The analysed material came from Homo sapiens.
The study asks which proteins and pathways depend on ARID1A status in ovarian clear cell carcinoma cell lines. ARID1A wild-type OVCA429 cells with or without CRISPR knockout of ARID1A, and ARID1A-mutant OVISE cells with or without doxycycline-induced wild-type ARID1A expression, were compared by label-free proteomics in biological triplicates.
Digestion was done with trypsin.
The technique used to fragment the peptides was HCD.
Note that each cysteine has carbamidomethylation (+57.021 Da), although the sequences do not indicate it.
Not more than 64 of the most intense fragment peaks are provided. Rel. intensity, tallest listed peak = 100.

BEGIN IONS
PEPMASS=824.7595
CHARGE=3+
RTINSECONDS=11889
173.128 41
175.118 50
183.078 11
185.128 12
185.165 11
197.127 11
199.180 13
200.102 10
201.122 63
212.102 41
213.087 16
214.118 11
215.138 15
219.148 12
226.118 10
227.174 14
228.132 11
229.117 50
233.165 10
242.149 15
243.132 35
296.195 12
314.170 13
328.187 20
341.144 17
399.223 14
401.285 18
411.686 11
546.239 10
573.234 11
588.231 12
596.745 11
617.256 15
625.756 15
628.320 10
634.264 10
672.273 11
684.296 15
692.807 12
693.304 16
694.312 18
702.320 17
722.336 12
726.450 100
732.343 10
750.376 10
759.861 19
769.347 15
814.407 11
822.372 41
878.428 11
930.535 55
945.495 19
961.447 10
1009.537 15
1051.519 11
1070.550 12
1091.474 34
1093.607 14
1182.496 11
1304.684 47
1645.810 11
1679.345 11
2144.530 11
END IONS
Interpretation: DLVAQTAQPDQPNYGFPLDLLR at M+1 (highly likely, 90%)
Modifications: none | Molecular formula: C111H171N29O35 | Share of listed intensity explained: 39% | Bonds covered: 10 of 21 | Organism: Homo sapiens | Neutral mass: 2471.257 Da (M+1 peak) | Residues the ladder does not order: D1-L2, Q5-T6, A7-Q11, P12-N13, G15-F16, P17-D19
Marked peaks: y1 (175.118), a2 (201.122), b2 (229.117), b3 (328.187), QPD internal (341.144), b4 (399.223), y3 (401.285), b6 (628.320), y6 (726.450), y14-17^2+ (814.407), y15-17^2+ (878.428), y8 (930.535), y9 (1093.607), y11 (1304.684)